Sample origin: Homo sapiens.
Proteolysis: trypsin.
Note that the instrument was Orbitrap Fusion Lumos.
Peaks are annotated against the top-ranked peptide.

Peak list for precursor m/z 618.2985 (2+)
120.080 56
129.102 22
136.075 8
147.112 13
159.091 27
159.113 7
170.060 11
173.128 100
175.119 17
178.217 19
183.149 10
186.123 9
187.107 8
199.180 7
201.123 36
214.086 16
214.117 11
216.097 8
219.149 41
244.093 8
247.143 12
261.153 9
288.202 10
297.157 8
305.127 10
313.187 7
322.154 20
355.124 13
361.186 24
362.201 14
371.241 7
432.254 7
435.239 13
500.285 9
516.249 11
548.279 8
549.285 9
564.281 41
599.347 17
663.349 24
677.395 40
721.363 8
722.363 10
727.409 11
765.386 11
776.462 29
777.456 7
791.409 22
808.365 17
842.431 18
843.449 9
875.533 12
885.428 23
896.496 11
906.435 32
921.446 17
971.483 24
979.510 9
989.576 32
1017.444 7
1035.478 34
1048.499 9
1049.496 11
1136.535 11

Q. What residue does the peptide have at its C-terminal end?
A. Arginine, R.

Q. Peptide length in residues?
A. 10 residues long.

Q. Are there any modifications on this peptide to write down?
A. Yes, this peptide carries oxidation on M8.

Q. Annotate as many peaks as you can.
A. {"175.119": "y1 +R", "288.202": "y2 +L", "435.239": "y3 +M(ox)", "564.281": "y4 +E", "663.349": "y5 +V", "791.409": "y6 +Q", "906.435": "y7 +D", "1035.478": "y8 +E", "201.123": "b2 +SL", "371.241": "y3-CH4SO", "500.285": "y4-CH4SO", "599.347": "y5-CH4SO", "727.409": "y6-CH4SO", "842.431": "y7-CH4SO", "971.483": "y8-CH4SO", "173.128": "a2"}

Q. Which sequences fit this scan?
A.
1) SLEDQVEM(ox)LR, very strong, 99%
Probable second peptide in the scan: VSQLMEWTNK/2 at m/z 618.31, with y1 147.112, b2 187.107, y2 261.153, y3 362.201, y4 548.279, y6 808.365, y7 921.446, y9 1136.535